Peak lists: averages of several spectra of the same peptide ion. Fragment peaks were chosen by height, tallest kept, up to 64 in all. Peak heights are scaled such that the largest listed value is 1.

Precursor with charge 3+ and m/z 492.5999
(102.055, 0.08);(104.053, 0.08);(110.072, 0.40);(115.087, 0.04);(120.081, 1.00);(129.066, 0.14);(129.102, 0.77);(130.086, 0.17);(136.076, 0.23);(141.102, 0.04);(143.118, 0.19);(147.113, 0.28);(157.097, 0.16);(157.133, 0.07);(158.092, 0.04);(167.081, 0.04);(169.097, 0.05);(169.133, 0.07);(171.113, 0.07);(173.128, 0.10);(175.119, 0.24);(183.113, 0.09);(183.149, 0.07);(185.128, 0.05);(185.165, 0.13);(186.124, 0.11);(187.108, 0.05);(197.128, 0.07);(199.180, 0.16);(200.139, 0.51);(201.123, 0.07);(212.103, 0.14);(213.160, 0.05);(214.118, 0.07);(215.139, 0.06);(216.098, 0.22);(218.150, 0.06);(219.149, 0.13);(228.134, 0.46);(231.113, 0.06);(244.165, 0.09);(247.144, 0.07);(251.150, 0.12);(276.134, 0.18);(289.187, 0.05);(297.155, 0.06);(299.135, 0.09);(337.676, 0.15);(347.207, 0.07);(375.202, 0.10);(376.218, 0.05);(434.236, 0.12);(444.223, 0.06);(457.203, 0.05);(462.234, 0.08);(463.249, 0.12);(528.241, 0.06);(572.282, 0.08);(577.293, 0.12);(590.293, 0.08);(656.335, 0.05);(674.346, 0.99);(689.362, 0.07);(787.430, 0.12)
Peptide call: GAFVSQVLPNSSAAK
Conf.: 0.99
Monoisotopic mass: 1474.7780 Da
Share of listed intensity explained: 71%
Bond coverage: 13 of 14
Species: Escherichia coli
Stretches of unproven order: G1-A2
Peak assignments: {"y(1) +K": 147.11, "y(2) +A": 218.15, "y(3) +A": 289.19, "y(4) +S": 376.22, "y(5) +S": 463.25, "y(6) +N": 577.29, "y(7) +P": 674.35, "y(7)^2": 337.68, "y(8) +L": 787.43, "b(2) +GA": 129.07, "b(3) +F": 276.13, "b(4) +V": 375.20, "b(5) +S": 462.23, "b(6) +Q": 590.29, "b(7) +V": 689.36, "y(1)-H2O": 129.10, "y(1)-NH3": 130.09, "y(2)-H2O": 200.14, "y(2)-NH3": 201.12, "y(7)-H2O": 656.34, "b(5)-H2O": 444.22, "b(6)-H2O": 572.28, "a(4)": 347.21, "a(5)": 434.24, "internal VS-H2O": 169.10, "internal VL-CO": 185.17, "internal VS": 187.11, "internal PN": 212.10, "internal VL": 213.16, "internal SQ": 216.10, "internal FV-CO": 219.15, "internal QV": 228.13, "internal FV": 247.14, "internal PNS": 299.14, "internal PNSSA": 457.20, "internal PNSSAA": 528.24, "F immonium": 120.08}

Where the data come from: The sample originates from Escherichia coli. Fragmentation mode: HCD.